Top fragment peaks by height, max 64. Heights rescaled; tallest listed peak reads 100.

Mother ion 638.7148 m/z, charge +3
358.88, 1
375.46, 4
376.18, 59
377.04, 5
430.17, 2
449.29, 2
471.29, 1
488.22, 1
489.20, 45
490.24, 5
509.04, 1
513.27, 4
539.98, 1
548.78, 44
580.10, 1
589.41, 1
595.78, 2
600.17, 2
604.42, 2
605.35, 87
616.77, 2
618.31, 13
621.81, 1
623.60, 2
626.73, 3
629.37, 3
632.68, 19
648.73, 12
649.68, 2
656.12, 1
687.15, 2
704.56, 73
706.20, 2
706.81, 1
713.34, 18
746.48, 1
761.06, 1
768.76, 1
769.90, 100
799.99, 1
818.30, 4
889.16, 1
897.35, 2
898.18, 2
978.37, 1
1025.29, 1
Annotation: y1+ = 376.18; y1+ 13C = 377.04; b2+ = 430.17; b6++ = 449.29; y2+ = 489.20; y2+ 13C = 490.24; b7++ = 513.27; b8++ = 548.78; b9++ = 605.35; y3+ = 618.31; precursor-H2O+++ = 632.68; b10++ = 648.73; b11-H2O++ = 704.56; b11++ = 713.34; b12++ = 769.90; y5+ = 818.30
Candidates, best first:
1. [TMT6plex]-SLPELQQALSELK[TMT6plex] - very strong
Modifications: a TMT 6/10/11-plex tag on the N-terminus and a TMT 6/10/11-plex tag on K13
Molecular formula: C80[13C]8H150N18[15N]2O26
Calculated mass: 1913.1239 Da
Bonds covered: 8 of 12
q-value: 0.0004
Organism: Mus musculus
Precursor neutral mass: 1913.123 Da
Residues the ladder does not order: S1-L2, P3-Q6

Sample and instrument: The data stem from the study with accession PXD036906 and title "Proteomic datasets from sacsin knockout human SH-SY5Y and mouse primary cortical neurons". The origin of the sample is Mus musculus. Digestion was done with trypsin. Fragment ions were generated by CID. Fragment tolerance: 0.5 m/z.